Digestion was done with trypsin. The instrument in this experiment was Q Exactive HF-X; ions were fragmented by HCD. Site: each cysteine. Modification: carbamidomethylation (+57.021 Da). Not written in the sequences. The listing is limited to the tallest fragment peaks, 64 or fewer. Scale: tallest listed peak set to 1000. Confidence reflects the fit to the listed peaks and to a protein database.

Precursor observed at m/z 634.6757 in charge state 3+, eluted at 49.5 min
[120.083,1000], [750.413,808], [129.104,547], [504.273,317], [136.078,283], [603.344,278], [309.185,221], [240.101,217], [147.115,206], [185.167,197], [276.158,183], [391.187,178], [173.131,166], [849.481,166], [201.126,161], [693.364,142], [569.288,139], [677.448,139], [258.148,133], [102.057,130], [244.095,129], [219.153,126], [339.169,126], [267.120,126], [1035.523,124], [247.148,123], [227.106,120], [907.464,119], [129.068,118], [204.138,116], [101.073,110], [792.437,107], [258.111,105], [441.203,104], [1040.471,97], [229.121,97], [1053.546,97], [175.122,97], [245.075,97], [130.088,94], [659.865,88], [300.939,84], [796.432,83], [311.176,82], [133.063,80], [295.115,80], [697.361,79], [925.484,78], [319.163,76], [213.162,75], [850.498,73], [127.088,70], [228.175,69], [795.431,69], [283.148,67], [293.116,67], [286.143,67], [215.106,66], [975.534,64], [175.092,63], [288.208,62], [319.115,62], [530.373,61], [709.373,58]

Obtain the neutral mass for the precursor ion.
Taking the proton mass 1.00728 off the m/z and then multiplying by 3 gives 1901.005 Da.

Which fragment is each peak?
y1 +K: 147.115
y2 +E: 276.158
y3 +D: 391.187
y4 +L: 504.273
y5 +V: 603.344
y6 +F: 750.413
y7 +V: 849.481
y12(2+): 709.373
b2 +EQ: 258.111
y1-H2O: 129.104
y1-NH3: 130.088
y2-H2O: 258.148
b2-H2O: 240.101
b3-H2O: 339.169
b6-H2O: 693.364
b7-H2O: 792.437
b8-H2O: 907.464
b9-H2O: 1035.523
a1: 102.057
int. VL-CO: 185.167
int. EV-CO: 201.126
int. VL: 213.162
int. VD: 215.106
int. VF-CO: 219.153
int. PE: 227.106
int. VK: 228.175
int. EV: 229.121
int. DQ: 244.095
int. VF: 247.148
int. PEVD: 441.203
Imm-Q: 101.073
Imm-F: 120.083

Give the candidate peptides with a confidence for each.
EQVKPEVDQVFVLDEK
P(correct): 99%

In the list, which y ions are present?
y1, y2, y3, y4, y5, y6, y7 and y12.

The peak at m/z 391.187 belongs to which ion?
Assignment for m/z 391.187: y3, i.e. the last 3 residues (DEK), charge 1+.